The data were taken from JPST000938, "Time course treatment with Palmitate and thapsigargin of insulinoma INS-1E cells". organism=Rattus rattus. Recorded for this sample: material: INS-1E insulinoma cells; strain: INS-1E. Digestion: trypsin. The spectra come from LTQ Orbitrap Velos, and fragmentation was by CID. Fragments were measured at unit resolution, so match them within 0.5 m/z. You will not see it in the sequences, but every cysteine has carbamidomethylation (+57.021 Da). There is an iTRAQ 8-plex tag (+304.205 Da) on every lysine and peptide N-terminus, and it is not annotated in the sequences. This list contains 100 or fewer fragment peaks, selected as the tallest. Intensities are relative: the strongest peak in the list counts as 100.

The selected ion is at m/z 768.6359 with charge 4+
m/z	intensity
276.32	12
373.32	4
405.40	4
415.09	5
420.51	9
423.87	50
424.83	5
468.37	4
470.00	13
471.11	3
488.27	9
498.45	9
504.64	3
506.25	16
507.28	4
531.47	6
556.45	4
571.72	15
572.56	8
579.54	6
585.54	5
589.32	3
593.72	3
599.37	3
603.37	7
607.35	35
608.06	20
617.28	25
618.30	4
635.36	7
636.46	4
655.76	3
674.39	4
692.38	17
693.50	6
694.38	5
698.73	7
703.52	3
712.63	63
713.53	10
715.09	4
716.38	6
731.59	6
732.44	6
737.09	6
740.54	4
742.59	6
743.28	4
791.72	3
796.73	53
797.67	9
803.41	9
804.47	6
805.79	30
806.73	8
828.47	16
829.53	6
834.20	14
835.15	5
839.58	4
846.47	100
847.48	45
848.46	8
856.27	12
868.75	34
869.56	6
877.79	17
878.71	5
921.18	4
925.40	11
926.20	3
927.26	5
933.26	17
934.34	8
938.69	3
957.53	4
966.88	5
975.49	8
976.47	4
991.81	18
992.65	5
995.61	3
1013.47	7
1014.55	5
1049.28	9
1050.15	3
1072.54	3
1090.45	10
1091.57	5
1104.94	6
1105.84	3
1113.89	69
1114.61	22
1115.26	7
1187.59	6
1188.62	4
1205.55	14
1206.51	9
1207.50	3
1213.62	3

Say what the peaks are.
{"y8": 846.47, "b19^2+": 1113.89, "b11^2+": 712.63, "b13-H2O^2+": 796.73, "y8^2+": 423.87, "y8 13C": 847.48, "b9^2+": 607.35, "b15-H2O^2+": 868.75, "b13^2+": 805.79, "y5-H2O": 617.28, "b17^2+": 991.81, "b15^2+": 877.79, "y6": 692.38, "y4": 506.25, "y8-H2O": 828.47, "b8^2+": 571.72, "y11": 1205.55, "b14^2+": 834.20, "b6^2+": 470.00, "y2": 276.32, "y10": 1090.45, "y11 13C": 1206.51, "b7^2+": 498.45, "b5^2+": 420.51, "b18^2+": 1049.28, "y4-H2O or y9^2+": 488.27, "y9": 975.49, "y5": 635.36, "y8-H2O 13C": 829.53, "y6 13C": 693.50, "y10 13C": 1091.57, "y9 13C": 976.47, "b5": 839.58, "y9-H2O": 957.53, "b4": 740.54, "y4 13C": 507.28, "y6-H2O": 674.39, "b7": 995.61, "b6": 938.69, "y10-H2O": 1072.54, "b9": 1213.62}

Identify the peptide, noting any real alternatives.
LGQHVVGM[Oxidation]APLSVGSLDDEPGGETETR
Estimated probability: 99%

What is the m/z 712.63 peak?
m/z 712.63, ion b11^2+, the first 11 residues (LGQHVVGMAPL), charge 2+.

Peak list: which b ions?
b4, b5, b6, b7, b8, b9, b11, b13, b14, b15, b17, b18 and b19.

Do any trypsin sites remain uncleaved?
None present.

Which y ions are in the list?
y2, y4, y5, y6, y8, y9, y10 and y11.